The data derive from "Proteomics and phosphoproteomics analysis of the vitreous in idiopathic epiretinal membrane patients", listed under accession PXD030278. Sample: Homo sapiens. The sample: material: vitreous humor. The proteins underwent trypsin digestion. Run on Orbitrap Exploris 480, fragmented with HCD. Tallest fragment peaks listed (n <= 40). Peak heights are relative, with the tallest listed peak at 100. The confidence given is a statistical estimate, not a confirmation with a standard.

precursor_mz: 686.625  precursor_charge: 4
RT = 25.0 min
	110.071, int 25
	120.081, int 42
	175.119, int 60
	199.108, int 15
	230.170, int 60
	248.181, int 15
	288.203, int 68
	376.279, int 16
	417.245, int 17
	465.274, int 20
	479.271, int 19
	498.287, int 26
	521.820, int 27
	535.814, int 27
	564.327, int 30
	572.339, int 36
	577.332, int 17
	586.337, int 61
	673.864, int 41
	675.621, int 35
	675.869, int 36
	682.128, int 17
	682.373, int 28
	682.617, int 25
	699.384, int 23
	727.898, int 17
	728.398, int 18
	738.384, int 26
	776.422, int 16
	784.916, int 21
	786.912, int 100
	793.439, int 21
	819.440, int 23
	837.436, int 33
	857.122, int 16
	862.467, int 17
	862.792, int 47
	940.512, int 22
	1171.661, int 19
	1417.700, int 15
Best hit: (+229.16)-ERPPTFLTPEGNASNK(+229.16)EELR
Probability correct: 99%
Lower-ranked matches: -
Chemical formula: C114[13C]8H197N31[15N]2O38 | Calculated mass: 2742.4706 Da | Share of listed intensity explained: 69% | Bond coverage: 10 of 19 | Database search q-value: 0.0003 | Source protein: Neuronal cell adhesion molecule (NRCAM, Q92823) | Residues: 265-284 | Taxon: Homo sapiens | Precursor neutral mass: 2742.471 Da | Stretches of unproven order: E1-F6, A13-E17
Peaks accounted for: 786.912 y12 2+, 288.203 y2, 586.337 b8 2+, 175.119 y1, 230.170 cleaved tag, 120.081 immonium F, 673.864 y10 2+, 837.436 y13 2+, 682.373 precursor-NH3 4+, 535.814 b7 2+, 498.287 b2-NH3, 738.384 y11 2+, 699.384 b10 2+, 940.512 b6-NH3, 793.439 b5-NH3, 784.916 b12 2+, 479.271 b6 2+, 1171.661 b8, 728.398 b11 2+ isotope, 682.128 precursor-H2O 4+, 727.898 b11 2+, 417.245 y3, 577.332 b8-H2O 2+, 776.422 b17 3+, 857.122 b19 3+, 199.108 internal PT